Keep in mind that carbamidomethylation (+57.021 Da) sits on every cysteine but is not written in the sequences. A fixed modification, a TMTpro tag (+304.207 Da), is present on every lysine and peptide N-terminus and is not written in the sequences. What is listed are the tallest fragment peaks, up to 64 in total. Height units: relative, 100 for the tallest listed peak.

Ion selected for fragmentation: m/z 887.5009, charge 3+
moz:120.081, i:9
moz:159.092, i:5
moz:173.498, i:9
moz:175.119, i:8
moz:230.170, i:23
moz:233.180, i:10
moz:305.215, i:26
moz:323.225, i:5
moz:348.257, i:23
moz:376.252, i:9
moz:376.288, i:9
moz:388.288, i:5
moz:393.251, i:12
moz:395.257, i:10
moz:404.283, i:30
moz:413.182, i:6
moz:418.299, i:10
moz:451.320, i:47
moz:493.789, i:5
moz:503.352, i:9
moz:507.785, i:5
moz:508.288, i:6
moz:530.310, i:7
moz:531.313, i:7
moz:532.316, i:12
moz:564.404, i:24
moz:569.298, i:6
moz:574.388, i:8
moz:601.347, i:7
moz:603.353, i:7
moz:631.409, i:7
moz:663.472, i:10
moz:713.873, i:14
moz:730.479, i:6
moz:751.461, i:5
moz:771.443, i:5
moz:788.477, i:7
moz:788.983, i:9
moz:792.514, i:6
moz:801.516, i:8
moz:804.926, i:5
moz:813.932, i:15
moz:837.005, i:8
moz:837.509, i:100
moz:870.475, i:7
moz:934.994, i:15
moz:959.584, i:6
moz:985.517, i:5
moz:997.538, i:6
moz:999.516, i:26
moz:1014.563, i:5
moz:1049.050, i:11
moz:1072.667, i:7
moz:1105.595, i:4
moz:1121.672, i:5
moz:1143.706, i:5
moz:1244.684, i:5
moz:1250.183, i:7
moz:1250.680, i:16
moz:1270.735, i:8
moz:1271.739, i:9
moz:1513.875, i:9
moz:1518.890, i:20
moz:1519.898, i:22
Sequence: AGGAARPEPWELSLEEVLK, very high
PTMs: only the fixed ones
Molecular formula: C108[13C]14H196N26[15N]4O35
Theoretical neutral mass: 2659.4830 Da
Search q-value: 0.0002
Neutral mass: 2659.481 Da
Residues the ladder does not order: G2-R6, P7-E8, P9-E11
Identified fragments:
  159.092 imm W
  305.215 whole tag
  348.257 a1
  376.252 b1
  413.182 internal-EPW
  451.320 y1
  507.785 b8 2+
  508.288 b8 2+ isotope
  564.404 y2
  663.472 y3
  713.873 b11 2+
  771.443 b6-NH3
  788.477 b6
  792.514 y4
  804.926 b13-H2O 2+
  813.932 b13 2+
  870.475 b14 2+
  934.994 b15 2+
  997.538 b8-NH3
  999.516 b16 2+
  1014.563 b8
  1049.050 b17 2+
  1105.595 b18 2+
  1121.672 y7

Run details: The sample was prepared from Rattus norvegicus. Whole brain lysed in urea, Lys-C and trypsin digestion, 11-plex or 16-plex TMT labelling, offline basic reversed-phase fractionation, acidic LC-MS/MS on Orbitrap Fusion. Sample conditions: material: whole brain. Protein cleavage by trypsin. Precursors were fragmented using HCD; instrument: Orbitrap Fusion.